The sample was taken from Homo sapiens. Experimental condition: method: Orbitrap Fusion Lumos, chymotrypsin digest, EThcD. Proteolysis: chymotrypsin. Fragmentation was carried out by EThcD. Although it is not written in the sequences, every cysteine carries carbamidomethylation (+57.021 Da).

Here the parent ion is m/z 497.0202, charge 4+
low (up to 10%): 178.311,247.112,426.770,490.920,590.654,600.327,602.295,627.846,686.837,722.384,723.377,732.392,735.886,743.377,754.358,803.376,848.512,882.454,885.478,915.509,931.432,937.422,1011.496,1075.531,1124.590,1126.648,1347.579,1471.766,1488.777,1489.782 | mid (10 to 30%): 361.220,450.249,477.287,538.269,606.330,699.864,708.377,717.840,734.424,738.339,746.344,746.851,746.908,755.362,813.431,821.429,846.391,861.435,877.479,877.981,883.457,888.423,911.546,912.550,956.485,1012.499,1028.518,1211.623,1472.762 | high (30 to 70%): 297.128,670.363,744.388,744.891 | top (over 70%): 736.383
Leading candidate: NTKHHPEDVEPALRKTL
Assignment confidence: very high
Could also be: n/a
PTMs: none
Molecular formula: C86H141N27O27
Monoisotopic mass: 1984.0490 Da
Precursor error: +1.3 ppm
Cleavages seen: 7 of 16
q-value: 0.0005
Protein: Aldo-keto reductase family 1 member A1 (AKR1A1, P14550)
Protein positions: 83-99
Observed mass: 1984.052 Da
Residues whose order the peaks leave open: N1-T2, H4-P6, D8-V9, E10-A12, R14-L17
Peak assignments: {"c3": 361.220, "c9++": 538.269, "z11++": 627.846, "c12++": 686.837, "c6": 732.392, "c13++": 743.377, "z14++": 813.431, "c7": 861.435, "z15++": 877.479, "z15++ iso1": 877.981, "z8": 911.546, "z8+H": 912.550, "c9": 1075.531, "z10+H": 1126.648}